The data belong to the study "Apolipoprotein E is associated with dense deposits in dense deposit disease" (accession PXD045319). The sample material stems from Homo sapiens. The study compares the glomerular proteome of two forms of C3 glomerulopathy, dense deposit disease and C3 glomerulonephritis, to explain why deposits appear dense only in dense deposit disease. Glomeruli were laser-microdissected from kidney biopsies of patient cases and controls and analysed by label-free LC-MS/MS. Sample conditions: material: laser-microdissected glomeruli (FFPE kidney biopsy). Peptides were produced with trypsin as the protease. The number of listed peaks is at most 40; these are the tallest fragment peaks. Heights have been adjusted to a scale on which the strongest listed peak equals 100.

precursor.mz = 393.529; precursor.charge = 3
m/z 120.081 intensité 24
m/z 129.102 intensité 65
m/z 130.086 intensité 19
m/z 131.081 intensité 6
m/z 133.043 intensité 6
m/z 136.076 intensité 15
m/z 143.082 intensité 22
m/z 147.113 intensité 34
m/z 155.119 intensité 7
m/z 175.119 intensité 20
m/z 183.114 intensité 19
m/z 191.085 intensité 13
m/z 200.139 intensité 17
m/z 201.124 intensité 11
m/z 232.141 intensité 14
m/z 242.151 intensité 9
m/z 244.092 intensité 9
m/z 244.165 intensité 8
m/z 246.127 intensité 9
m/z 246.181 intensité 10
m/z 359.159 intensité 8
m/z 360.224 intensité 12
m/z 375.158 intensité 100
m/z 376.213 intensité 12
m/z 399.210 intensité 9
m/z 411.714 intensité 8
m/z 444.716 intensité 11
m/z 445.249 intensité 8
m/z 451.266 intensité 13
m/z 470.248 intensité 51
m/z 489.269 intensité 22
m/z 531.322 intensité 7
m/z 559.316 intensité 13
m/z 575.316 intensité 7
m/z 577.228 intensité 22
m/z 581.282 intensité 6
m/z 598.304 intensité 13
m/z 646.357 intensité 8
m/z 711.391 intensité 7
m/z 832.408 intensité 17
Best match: SMKDDLENVK [0.99]
Modified residues: none
Chemical formula: C48H83N13O19S
Theoretical neutral mass: 1177.5649 Da
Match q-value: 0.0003
Taxon: Homo sapiens
Order not fixed by the main ion series: S1-K3
Ion assignments: y1-H2O 129.10; y1-NH3 130.09; y1 147.11; a2 191.09; y2 246.18; int KDD 359.16; y3 360.22; y4 489.27; b5 577.23; y7 832.41